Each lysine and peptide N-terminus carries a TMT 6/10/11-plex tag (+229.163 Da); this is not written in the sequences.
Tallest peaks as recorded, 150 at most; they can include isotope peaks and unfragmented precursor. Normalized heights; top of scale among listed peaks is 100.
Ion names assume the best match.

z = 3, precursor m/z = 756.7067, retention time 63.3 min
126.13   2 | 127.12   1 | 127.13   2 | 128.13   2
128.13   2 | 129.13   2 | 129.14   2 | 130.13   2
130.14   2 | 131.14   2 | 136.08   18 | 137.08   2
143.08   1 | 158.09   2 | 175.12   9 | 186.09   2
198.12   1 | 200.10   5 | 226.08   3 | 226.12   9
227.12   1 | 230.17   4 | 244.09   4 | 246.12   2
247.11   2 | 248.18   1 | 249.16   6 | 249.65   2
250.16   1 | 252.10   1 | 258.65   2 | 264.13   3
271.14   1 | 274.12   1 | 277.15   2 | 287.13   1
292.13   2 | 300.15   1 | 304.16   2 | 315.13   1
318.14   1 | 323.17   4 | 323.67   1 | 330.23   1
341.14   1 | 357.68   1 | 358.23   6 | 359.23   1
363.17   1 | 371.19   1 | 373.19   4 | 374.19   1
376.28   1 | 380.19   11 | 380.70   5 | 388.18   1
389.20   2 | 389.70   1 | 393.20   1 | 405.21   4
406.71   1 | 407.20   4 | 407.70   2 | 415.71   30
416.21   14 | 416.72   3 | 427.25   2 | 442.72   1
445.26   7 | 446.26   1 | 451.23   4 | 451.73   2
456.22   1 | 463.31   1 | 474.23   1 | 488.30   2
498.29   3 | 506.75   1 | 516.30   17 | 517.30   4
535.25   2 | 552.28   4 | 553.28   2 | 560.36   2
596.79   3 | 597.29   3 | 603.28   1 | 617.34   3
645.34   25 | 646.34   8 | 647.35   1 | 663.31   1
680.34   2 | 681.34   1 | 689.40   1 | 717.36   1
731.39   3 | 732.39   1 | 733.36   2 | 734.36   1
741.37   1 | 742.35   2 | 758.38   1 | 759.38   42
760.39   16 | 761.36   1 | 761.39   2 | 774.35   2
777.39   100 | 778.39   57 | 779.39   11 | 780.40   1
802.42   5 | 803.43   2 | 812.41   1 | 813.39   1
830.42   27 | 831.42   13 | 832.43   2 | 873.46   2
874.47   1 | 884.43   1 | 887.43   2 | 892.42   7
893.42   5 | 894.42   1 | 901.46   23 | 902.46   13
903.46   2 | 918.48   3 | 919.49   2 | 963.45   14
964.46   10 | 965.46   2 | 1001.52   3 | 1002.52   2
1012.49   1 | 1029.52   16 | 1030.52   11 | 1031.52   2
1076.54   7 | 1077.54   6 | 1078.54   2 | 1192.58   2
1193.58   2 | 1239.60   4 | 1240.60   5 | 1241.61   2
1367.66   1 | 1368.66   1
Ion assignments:
175.12 y1
304.16 y2
405.21 y3
552.28 y4
680.34 y5
777.39 y6
389.20 y6^2
892.42 y7
963.45 y8
1076.54 y9
1239.60 y10
1367.66 y11
358.23 b1
445.26 b2
516.30 b3
645.34 b4
759.38 b5
830.42 b6
901.46 b7
1029.52 b8
1192.58 b9
158.09 y1-NH3
287.13 y2-NH3
388.18 y3-NH3
535.25 y4-NH3
663.31 y5-NH3
380.19 y6-H2O^2
427.25 b2-H2O
498.29 b3-H2O
741.37 b5-H2O
742.35 b5-NH3
812.41 b6-H2O
813.39 b6-NH3
884.43 b7-NH3
1012.49 b8-NH3
330.23 a1
488.30 a3
617.34 a4
731.39 a5
802.42 a6
873.46 a7
1001.52 a8
143.08 int(AA)
186.09 int(NA)
198.12 int(PQ-CO)
200.10 int(AQ)
226.08 int(EN-H2O)
226.12 int(PQ)
244.09 int(EN)
249.16 int(YI-CO)
264.13 int(QY-CO)
271.14 int(AAQ)
277.15 int(YI)
292.13 int(QY)
300.15 int(IAD)
315.13 int(AEN)
341.14 int(DPQ)
363.17 int(AQY)
373.19 int(PQF)
474.23 int(PQFT)
603.28 int(PQFTE)
136.08 immonium Y
230.17 intact tag
126.13 reporter
127.12 reporter
127.13 reporter
128.13 reporter
128.13 reporter
129.13 reporter
129.14 reporter
130.13 reporter
130.14 reporter
131.14 reporter
137.08 immonium Y M+1
227.12 int(PQ) M+1
250.16 int(YI-CO) M+1
359.23 b1 M+1
374.19 int(PQF) M+1
380.70 y6-H2O^2 M+1
389.70 y6^2 M+1
446.26 b2 M+1
517.30 b3 M+1
553.28 y4 M+1
646.34 b4 M+1
647.35 b4 M+2
681.34 y5 M+1
732.39 a5 M+1
760.39 b5 M+1
761.39 b5 M+2
778.39 y6 M+1
779.39 y6 M+2
780.40 y6 M+3
803.43 a6 M+1
831.42 b6 M+1
832.43 b6 M+2
874.47 a7 M+1
893.42 y7 M+1
894.42 y7 M+2
902.46 b7 M+1
903.46 b7 M+2
964.46 y8 M+1
965.46 y8 M+2
1002.52 a8 M+1
1030.52 b8 M+1
1031.52 b8 M+2
1077.54 y9 M+1
1078.54 y9 M+2
1193.58 b9 M+1
1240.60 y10 M+1
1241.61 y10 M+2
1368.66 y11 M+1
Putative IDs:
#1 QSAENAAQYIADPQFTER: 0.99
Error: -1.7 ppm
Share of listed intensity explained: 86%
Protein: E1 ubiquitin-activating enzyme (Uba1, Q8T0L3)
Protein positions: 793-810
Measured neutral mass: 2267.098 Da

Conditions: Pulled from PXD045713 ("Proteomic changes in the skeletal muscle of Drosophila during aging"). The biological material was derived from Drosophila melanogaster. Sample conditions: run type: fraction series; strain: w1118; material: thorax (skeletal muscle), male; mixed conditions: age 1 week and 8 weeks; fraction: 4. Cleavage enzyme: trypsin. How were the spectra acquired? On Orbitrap Fusion, using HCD.